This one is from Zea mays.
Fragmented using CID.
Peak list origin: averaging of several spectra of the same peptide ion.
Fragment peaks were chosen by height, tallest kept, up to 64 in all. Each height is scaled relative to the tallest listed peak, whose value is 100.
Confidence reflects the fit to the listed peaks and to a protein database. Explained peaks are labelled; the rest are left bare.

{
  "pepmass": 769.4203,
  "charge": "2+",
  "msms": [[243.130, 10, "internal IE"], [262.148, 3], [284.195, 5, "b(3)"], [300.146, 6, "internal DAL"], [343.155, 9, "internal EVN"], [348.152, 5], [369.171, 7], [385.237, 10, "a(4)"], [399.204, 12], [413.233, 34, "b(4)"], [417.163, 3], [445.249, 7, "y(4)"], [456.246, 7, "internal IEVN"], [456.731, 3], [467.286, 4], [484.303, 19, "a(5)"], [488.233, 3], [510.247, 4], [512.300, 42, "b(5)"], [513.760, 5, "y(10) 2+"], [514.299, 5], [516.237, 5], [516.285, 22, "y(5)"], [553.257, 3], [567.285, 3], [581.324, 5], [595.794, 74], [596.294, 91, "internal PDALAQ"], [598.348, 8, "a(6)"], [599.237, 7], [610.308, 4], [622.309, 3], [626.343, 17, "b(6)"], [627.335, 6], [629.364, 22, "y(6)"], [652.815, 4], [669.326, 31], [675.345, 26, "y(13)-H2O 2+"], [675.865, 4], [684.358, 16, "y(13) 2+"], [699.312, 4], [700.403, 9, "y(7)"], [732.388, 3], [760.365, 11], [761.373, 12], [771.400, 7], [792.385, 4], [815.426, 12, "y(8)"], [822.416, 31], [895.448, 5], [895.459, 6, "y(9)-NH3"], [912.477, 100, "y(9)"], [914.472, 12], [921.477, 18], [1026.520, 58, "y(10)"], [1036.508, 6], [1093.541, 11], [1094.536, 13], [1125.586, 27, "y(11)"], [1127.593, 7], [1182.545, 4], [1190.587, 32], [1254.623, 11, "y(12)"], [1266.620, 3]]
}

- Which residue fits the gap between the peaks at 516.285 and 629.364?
  The two peaks differ by 113.079; this matches leucine or isoleucine (L/I), residue mass 113.084.

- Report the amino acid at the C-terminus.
  R = arginine.

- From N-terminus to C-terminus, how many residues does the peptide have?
  It has 15 residues.

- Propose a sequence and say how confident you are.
  AVIEVNPDALAQAAR (prob. 0.99)

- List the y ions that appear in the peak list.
  y4, y5, y6, y7, y8, y9, y10, y11, y12 and y13.

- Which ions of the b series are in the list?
  b3, b4, b5 and b6.

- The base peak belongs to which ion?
  That peak, m/z 912.477, is y(9): the last 9 residues (PDALAQAAR), charge 1+.